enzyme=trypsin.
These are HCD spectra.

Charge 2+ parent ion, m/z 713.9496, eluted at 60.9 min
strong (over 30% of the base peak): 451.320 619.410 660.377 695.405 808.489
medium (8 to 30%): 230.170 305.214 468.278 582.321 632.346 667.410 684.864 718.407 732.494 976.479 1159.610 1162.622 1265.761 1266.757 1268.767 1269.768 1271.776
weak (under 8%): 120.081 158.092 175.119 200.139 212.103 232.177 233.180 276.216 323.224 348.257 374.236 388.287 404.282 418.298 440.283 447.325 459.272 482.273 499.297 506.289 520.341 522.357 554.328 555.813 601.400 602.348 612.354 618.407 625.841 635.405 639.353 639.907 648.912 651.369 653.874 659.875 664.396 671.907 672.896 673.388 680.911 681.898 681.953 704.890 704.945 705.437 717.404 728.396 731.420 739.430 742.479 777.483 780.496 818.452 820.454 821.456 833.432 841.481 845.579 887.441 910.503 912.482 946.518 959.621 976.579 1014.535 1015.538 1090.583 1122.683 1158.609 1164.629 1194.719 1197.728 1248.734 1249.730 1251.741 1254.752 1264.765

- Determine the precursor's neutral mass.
  Computed: 1425.885 Da. Method: (m/z − 1.00728) × 2.

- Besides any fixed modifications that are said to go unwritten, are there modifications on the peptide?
  Yes, a TMTpro tag on the N-terminus and a TMTpro tag on K7.

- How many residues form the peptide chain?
  Peptide length = 7 residues.

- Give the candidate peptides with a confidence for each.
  {"(+304.21)-YNLLPAK(+304.21)": 0.99}

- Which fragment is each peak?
  451.320: y1
522.357: y2
619.410: y3
732.494: y4
845.579: y5
959.621: y6
468.278: b1
582.321: b2
695.405: b3
808.489: b4
976.579: b6
601.400: y3-H2O
440.283: a1
554.328: a2
667.410: a3
780.496: a4
704.945: prec-H2O^2+
705.437: prec-NH3^2+
305.214: tag ion

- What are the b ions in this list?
  b1, b2, b3, b4 and b6.

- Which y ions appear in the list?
  y1, y2, y3, y4, y5 and y6.